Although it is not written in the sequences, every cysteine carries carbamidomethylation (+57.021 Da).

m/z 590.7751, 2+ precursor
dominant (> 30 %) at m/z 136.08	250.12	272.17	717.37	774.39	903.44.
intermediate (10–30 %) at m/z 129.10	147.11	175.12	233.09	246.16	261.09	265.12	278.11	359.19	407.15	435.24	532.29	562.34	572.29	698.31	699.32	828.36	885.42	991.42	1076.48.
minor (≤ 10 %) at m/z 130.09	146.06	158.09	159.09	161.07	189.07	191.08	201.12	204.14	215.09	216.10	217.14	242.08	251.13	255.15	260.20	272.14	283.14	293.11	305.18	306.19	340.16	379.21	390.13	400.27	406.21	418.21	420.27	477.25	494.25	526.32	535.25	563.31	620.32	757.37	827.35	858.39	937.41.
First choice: NYEGPGQYPR
Chance of being right: 99%
Competing matches: n/a
Modifications: none | Formula: C52H73N15O17 | Matched intensity: 62% | Backbone bonds with an ion: 7 of 9 | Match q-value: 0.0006 | From protein: Phosphoglucomutase-2 (A0A8R2AMJ2) | Organism: Bombyx mori | Measured neutral mass: 1179.536 Da | Stretches of unproven order: N1-Y2, G6-Q7
Assigned peaks: Y immonium 136.08, y1-NH3 158.09, y1 175.12, a2 250.12, y2-NH3 255.15, b2-NH3 261.09, int(YE-CO) 265.12, y2 272.17, b2 278.11, int(PGQ) 283.14, int(YE) 293.11, int(GPGQ) 340.16, y6++ 359.19, b3-NH3 390.13, b3 407.15, y3-NH3 418.21, y3 435.24, y5 620.32, y6 717.37, y7-NH3 757.37, y7 774.39, y8-H2O 885.42, y8 903.44

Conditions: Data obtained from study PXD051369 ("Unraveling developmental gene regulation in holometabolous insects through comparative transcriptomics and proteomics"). Species: Bombyx mori. Experimental condition: material: whole animal; time: pupa, day 3 post-pupation; stage: pupa. Cleaved with trypsin. Fragment spectra were generated by HCD and measured on Orbitrap Exploris 480.